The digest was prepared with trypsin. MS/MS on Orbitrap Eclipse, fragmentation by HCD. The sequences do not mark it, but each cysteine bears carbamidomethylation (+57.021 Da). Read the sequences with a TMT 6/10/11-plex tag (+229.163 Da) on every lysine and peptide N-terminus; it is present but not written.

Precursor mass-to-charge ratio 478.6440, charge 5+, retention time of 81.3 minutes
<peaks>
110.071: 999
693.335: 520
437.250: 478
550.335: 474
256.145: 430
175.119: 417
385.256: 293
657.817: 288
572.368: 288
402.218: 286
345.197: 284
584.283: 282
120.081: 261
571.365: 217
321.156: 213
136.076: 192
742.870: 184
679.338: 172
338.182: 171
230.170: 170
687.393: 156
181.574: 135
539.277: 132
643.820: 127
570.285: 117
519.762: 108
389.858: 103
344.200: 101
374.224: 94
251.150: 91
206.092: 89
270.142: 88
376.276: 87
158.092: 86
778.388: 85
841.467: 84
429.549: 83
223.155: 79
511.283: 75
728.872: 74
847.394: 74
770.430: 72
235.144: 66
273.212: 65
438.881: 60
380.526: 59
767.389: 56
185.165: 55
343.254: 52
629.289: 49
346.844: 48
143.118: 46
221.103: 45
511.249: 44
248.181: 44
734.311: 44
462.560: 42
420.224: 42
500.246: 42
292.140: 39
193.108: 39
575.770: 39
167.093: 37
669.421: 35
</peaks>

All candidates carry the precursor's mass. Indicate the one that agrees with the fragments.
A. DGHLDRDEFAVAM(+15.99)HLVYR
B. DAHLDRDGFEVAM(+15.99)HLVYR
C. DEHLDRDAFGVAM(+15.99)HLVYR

Option A. Matched b and y ion counts: 21 for A, 11 for B and 11 for C.

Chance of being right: 0.99
Assigned peaks:
110.071: H immonium
120.081: F immonium
136.076: Y immonium
158.092: y1-NH3
175.119: y1
223.155: int. HL-CO
230.170: cleaved tag
251.150: int. HL
270.142: b3²⁺
321.156: y2-NH3
338.182: y2
344.200: y5²⁺
345.197: b1
346.844: b7³⁺
374.224: a2
389.858: b8³⁺
402.218: b2
420.224: y3-NH3
437.250: y3
438.881: b9³⁺
462.560: b10³⁺
500.246: int. LDRD
511.249: b7-NH3²⁺
511.283: a3
519.762: b7²⁺
539.277: b3
550.335: y4
575.770: b8-NH3²⁺
584.283: b8²⁺
657.817: b9²⁺
687.393: y5
693.335: b10²⁺
742.870: b11²⁺
767.389: b5
770.430: y6-CH4SO
778.388: b12²⁺
841.467: y7-CH4SO